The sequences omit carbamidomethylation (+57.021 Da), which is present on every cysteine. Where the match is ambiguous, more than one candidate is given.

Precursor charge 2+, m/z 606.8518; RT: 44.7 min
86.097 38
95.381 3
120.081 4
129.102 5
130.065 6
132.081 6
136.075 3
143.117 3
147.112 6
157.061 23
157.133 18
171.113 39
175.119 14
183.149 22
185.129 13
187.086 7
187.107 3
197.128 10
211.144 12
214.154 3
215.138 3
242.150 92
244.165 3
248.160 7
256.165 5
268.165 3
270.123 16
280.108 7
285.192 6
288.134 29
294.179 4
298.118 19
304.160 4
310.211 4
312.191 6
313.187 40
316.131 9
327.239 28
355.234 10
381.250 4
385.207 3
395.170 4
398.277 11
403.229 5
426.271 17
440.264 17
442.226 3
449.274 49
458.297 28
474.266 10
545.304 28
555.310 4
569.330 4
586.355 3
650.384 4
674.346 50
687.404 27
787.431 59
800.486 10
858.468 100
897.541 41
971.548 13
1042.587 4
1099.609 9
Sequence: LGAIAIEAAVER - 99%
Modifications: none
Elemental formula: C53H93N15O17
Calculated monoisotopic mass: 1211.6874 Da
Error: +1.4 ppm
Share of listed intensity explained: 60%
Bonds covered: 11 of 11
Taxon: Psylliodes chrysocephalus
Order not shown by the fragments: none
Matched peaks: 86.097 (immonium L/I), 143.117 (a2), 157.133 (int AI-CO), 171.113 (b2), 175.119 (y1), 185.129 (int AI), 214.154 (a3), 242.150 (b3), 256.165 (int AIA), 304.160 (y2), 313.187 (int GAIA), 327.239 (a4), 355.234 (b4), 385.207 (int AIEA), 398.277 (a5), 403.229 (y3), 426.271 (b5), 474.266 (y4), 545.304 (y5), 650.384 (b7-H2O), 674.346 (y6), 787.431 (y7), 858.468 (y8), 971.548 (y9), 1042.587 (y10), 1099.609 (y11)

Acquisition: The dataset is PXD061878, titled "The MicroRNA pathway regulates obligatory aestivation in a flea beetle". Organism: Psylliodes chrysocephalus. The sample: material: whole body, adult females (pool of 4). The digesting enzyme was trypsin. The peptide ions were fragmented by HCD; the mass spectrometer was Q Exactive.